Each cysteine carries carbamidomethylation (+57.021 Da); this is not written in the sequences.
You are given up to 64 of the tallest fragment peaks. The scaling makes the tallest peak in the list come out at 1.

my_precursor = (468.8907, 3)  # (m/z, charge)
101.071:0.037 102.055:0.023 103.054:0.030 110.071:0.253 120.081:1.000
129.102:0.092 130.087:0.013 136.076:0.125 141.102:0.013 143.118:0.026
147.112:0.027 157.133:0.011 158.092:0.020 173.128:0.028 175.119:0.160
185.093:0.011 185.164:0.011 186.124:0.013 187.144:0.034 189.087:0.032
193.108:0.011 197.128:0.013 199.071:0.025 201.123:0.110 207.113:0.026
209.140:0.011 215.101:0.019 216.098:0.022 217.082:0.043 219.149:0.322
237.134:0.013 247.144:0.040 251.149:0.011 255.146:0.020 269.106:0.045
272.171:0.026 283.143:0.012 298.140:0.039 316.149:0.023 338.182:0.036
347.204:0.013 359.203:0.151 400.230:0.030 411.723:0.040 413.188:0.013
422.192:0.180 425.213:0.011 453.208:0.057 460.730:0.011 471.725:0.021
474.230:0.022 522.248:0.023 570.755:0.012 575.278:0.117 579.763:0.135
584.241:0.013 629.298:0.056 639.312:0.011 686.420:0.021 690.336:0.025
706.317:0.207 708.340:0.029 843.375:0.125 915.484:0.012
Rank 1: FVDTVHM[Oxidation]TDAPR (prob. 55%); else FVDTVHMTDAP[Oxidation]R (prob. 40%)
Assigned peaks for the first candidate: imm. H 110.071, imm. F 120.081, y1-NH3+ 158.092, internal TV-CO 173.128, y1+ 175.119, internal DT-CO 189.087, internal DT-H2O 199.071, internal TV 201.123, internal VH-CO 209.140, internal VD 215.101, internal DT 217.082, a2+ 219.149, internal VH 237.134, b2+ 247.144, y2-NH3+ 255.146, y2+ 272.171, internal VDT-H2O 298.140, internal VDT 316.149, internal TVH 338.182, y7-H2O++ 413.188, y7++ 422.192, internal DTVH 453.208, y8++ 471.725, y9++ 522.248, y10-H2O++ 570.755, y10++ 579.763, y11++ 629.298, y6+ 706.317, y7+ 843.375

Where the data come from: Sample: Phormidium sp. OSCR. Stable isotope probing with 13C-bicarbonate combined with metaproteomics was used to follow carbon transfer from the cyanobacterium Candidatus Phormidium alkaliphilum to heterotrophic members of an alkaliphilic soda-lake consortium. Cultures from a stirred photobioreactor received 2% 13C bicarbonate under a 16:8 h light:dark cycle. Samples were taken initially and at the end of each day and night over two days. Recorded for this sample: material: cell pellet; treatment: 13C-bicarbonate (2% 13C); setting: stirred photobioreactor, 16:8 h light:dark. The enzyme used for digestion was trypsin. Peptides were fragmented with HCD and the spectra were recorded on Q Exactive.